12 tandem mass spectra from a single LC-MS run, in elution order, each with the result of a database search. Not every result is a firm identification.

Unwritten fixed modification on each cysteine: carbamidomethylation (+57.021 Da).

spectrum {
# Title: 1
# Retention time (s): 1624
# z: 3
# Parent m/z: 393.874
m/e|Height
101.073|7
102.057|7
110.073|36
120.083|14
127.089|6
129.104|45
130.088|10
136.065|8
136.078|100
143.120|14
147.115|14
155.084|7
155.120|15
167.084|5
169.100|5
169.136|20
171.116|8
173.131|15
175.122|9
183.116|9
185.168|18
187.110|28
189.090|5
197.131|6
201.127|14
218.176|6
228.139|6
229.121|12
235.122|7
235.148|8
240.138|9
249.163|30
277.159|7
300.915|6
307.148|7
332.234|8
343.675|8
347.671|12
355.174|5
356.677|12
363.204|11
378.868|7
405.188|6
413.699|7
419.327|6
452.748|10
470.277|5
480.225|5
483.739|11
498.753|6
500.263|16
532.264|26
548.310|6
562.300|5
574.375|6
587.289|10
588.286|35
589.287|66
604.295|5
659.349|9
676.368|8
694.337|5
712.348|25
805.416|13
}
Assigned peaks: nothing assigned
Top candidate: no peptide assigned

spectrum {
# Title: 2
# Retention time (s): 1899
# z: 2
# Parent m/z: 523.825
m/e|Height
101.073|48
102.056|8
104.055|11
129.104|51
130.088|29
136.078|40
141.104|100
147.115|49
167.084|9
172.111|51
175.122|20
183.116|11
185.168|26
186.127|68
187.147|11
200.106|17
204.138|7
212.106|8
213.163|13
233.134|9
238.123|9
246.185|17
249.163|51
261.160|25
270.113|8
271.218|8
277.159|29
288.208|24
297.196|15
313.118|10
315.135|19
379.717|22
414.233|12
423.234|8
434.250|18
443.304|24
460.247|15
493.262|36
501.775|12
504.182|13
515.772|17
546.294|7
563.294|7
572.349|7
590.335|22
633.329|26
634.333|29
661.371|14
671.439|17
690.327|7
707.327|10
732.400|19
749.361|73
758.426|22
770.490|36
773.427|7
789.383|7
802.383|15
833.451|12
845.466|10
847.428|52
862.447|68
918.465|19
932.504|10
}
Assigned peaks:
- Imm-E, 102.056
- y1-H2O, 129.104
- y1-NH3, 130.088
- Imm-Y, 136.078
- y1, 147.115
- a2, 249.163
- b2, 277.159
- y4, 443.304
- y5, 572.349
- y7, 770.490
Top candidate: YLVVEPAKK
Confidence in the match: likely
Looks chimeric with: LSSPATLNSR, charge 2, m/z 523.29; its peaks: y1 175.122, y5 590.335, y6 661.371, y7 758.426, y8 845.466

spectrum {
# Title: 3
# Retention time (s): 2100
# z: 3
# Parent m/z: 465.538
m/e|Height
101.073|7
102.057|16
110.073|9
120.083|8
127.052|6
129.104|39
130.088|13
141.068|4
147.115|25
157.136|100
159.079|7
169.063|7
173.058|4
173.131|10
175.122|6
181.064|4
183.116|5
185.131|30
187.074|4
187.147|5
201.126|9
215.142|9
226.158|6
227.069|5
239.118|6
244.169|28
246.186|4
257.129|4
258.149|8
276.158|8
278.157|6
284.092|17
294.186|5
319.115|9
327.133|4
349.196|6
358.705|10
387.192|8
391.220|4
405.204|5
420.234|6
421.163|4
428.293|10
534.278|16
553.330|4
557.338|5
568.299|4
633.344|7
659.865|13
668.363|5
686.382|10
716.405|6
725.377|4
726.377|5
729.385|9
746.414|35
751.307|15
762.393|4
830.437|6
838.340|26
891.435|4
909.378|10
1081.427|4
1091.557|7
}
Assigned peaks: nothing assigned
Top candidate: no confident match

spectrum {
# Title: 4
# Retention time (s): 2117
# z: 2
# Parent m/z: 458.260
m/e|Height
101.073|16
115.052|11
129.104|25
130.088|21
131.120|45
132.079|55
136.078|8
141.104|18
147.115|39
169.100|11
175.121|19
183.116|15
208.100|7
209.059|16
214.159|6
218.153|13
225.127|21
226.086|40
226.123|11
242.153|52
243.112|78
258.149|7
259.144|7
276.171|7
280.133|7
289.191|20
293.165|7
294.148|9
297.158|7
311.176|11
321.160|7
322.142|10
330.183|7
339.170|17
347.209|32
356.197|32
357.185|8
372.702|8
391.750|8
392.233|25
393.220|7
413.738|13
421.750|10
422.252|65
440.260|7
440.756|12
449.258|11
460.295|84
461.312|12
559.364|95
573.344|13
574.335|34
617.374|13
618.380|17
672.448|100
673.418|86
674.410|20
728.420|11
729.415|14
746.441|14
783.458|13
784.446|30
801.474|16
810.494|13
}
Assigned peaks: nothing assigned
Top candidate: unknown

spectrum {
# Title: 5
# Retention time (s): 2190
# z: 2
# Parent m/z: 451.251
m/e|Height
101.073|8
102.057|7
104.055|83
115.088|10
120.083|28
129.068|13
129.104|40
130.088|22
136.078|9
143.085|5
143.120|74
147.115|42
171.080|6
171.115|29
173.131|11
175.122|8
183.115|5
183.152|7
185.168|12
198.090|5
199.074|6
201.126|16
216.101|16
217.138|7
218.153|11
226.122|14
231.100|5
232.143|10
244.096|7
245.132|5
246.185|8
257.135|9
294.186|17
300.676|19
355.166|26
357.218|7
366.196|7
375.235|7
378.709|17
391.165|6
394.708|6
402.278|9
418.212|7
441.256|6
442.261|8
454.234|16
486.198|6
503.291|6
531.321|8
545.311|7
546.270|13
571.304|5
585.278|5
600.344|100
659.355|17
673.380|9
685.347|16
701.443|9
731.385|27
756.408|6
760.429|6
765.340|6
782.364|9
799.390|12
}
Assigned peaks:
- Imm-Q, 101.073
- Imm-E, 102.057
- Imm-M, 104.055
- y1-H2O, 129.104
- y1-NH3, 130.088
- a2, 143.120
- y1, 147.115
- b2, 171.115
- int PQ, 226.122
- y2, 246.185
- y5²⁺, 300.676
- int PQE, 355.166
- y3-H2O, 357.218
- y6²⁺, 366.196
- int PQEV, 454.234
- y4, 503.291
- y5, 600.344
- y6, 731.385
Top candidate: GLMPQEVK
Confidence in the match: likely

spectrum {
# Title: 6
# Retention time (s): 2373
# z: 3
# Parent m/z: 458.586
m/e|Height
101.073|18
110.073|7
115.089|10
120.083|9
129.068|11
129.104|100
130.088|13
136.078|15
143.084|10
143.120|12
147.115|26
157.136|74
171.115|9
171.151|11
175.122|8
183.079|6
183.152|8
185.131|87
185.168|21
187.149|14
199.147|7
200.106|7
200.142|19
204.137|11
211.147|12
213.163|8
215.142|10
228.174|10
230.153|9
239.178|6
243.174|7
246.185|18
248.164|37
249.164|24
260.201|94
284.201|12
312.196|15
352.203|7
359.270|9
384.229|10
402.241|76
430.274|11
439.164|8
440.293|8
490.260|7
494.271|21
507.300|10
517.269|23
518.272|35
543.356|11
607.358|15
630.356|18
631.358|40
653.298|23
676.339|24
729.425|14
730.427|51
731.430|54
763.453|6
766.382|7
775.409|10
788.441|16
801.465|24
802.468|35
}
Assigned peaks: nothing assigned
Top candidate: none found

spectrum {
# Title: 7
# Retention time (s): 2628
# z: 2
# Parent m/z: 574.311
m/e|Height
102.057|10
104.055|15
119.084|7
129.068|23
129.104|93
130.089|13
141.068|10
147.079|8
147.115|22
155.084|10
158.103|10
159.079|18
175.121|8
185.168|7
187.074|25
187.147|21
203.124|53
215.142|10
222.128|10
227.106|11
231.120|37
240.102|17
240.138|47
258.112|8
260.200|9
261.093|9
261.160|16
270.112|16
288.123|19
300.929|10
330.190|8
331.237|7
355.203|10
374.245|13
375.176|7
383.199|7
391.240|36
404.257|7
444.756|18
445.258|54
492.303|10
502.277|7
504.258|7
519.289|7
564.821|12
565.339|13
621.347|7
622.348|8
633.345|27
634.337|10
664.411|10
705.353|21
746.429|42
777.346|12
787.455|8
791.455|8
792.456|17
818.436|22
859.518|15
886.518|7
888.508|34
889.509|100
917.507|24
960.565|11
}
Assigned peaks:
- a1, 102.057
- y1-H2O, 129.104
- y1-NH3, 130.089
- y1, 147.115
- b2-H2O, 240.102
- b2, 258.112
- y2, 260.200
- y5, 565.339
- y6, 664.411
Top candidate: EQPEVFASIK
Confidence in the match: likely

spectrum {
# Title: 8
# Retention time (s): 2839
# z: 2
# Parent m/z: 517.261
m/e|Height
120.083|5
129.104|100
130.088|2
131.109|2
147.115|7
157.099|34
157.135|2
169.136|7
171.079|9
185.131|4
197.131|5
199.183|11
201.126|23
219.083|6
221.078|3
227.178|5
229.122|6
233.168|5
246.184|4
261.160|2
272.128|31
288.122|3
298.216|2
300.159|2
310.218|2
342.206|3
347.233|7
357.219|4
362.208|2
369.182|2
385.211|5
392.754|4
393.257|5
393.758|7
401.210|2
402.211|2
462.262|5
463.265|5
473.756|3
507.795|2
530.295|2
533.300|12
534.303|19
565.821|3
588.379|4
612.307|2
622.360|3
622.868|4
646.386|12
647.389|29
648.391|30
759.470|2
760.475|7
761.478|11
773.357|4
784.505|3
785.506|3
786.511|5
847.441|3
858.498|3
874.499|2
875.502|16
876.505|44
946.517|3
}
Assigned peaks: nothing assigned
Top candidate: not identified

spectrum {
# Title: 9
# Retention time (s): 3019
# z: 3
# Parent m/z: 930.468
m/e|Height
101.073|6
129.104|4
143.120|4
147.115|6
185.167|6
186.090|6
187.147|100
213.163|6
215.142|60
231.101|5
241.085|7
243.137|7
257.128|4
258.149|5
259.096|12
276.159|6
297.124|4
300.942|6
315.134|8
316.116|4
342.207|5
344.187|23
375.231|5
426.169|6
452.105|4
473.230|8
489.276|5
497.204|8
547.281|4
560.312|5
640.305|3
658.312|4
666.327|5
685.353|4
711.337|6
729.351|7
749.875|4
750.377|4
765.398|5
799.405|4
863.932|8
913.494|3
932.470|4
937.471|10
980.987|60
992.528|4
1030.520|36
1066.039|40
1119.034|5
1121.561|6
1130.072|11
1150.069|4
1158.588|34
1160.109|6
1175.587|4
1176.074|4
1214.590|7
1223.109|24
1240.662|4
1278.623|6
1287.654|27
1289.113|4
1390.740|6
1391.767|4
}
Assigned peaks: nothing assigned
Top candidate: no confident match

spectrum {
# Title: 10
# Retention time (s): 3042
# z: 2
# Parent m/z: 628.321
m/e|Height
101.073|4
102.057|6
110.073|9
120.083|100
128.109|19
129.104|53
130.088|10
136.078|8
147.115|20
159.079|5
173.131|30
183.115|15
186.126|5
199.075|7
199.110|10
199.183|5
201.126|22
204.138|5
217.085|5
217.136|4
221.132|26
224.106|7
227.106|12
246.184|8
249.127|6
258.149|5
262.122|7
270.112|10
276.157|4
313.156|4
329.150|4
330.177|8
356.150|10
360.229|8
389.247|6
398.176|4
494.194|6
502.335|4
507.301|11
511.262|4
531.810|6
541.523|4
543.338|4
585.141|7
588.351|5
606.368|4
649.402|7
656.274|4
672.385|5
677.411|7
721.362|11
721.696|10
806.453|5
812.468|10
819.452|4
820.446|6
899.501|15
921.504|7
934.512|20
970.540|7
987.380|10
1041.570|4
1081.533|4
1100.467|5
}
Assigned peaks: nothing assigned
Top candidate: not identified

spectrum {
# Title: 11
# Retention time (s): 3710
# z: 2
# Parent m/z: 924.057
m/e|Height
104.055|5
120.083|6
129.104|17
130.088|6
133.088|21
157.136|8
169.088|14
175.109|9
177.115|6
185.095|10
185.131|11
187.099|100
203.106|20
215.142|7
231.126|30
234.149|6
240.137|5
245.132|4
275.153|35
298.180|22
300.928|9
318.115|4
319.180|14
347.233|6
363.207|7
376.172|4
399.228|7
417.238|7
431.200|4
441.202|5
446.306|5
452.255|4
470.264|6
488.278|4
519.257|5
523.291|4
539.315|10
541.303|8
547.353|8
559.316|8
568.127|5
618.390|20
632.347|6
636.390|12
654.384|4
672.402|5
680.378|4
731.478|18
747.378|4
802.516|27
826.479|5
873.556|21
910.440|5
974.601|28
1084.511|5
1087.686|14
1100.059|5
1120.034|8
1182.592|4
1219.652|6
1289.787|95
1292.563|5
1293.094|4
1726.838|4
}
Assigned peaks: nothing assigned
Top candidate: unassigned

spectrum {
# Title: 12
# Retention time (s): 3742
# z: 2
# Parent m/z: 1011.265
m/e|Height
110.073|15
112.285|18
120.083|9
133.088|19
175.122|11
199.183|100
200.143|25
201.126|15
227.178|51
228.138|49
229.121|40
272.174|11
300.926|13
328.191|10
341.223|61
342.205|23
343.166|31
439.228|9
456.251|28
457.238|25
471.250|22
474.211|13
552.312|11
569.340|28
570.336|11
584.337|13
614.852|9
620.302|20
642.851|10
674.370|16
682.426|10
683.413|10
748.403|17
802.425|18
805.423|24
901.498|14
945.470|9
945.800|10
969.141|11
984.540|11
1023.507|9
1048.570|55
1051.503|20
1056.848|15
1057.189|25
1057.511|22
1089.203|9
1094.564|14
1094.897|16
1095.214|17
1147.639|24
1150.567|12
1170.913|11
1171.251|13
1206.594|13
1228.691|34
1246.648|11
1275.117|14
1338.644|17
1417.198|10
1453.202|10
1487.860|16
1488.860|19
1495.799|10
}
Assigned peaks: nothing assigned
Top candidate: no peptide assigned

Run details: Cells lysed in 8 M urea by bead beating, reduced (DTT), alkylated (chloroacetamide), trypsin digested, desalted; nanoLC C18 50 min gradient on Q Exactive HF-X, DDA, HCD, positive mode, label-free quantification. Proteins were subjected to digestion with trypsin. Setup: Q Exactive HF-X, HCD.